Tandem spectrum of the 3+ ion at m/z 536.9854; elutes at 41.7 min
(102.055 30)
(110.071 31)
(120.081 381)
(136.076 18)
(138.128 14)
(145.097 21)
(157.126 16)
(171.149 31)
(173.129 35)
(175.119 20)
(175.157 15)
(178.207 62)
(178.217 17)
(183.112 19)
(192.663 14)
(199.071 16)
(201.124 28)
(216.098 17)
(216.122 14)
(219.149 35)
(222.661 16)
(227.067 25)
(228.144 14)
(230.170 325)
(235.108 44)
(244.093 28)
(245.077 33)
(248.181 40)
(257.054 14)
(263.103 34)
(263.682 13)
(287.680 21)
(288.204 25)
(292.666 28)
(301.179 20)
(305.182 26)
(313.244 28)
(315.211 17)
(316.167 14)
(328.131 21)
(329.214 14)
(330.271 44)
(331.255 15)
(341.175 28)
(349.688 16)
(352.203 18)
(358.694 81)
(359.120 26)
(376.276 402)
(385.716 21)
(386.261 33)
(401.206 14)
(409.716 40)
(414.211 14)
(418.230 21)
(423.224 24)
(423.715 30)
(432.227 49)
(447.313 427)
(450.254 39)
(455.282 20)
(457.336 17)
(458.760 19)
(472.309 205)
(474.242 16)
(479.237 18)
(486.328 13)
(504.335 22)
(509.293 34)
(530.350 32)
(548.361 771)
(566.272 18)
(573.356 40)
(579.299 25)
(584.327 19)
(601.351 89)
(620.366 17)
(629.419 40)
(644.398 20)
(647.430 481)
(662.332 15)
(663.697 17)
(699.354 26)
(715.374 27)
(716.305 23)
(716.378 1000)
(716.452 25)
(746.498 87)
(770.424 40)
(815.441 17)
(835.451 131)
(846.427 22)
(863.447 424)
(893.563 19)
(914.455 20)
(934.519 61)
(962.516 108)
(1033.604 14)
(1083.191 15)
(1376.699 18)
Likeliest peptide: K[+229.1629]NEDFVVTAK[+229.1629]
Estimated confidence: 65%
Not ruled out: [+229.1629]-KNEDFVVTAK[+229.1629] 30%
The fragments leave the site open.
Marked peaks for the first candidate: 376.276: y1, 447.313: y2, 548.361: y3, 647.430: y4, 746.498: y5, 893.563: y6, 472.309: b2, 601.351: b3, 301.179: b3++, 716.378: b4, 358.694: b4++, 863.447: b5, 432.227: b5++, 962.516: b6, 530.350: y3-H2O, 629.419: y4-H2O, 315.211: y4-H2O++, 455.282: b2-NH3, 228.144: b2-NH3++, 584.327: b3-NH3, 292.666: b3-NH3++, 699.354: b4-NH3, 349.688: b4-H2O++, 846.427: b5-NH3, 423.224: b5-H2O++, 423.715: b5-NH3++, 330.271: a1, 573.356: a3, 835.451: a5, 934.519: a6, 173.129: VT-CO internal, 183.112: VT-H2O internal, 201.124: VT internal, 216.098: NE-CO internal, 227.067: ED-H2O internal, 235.108: DF-CO internal, 244.093: NE internal, 245.077: ED internal, 263.103: DF internal, 359.120: NED internal, 102.055: imm E, 120.081: imm F, 230.170: whole tag

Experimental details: The specimen is from Felis catus. Protein digestion was performed with trypsin. The mass spectrometer used for acquisition was Orbitrap Fusion Lumos.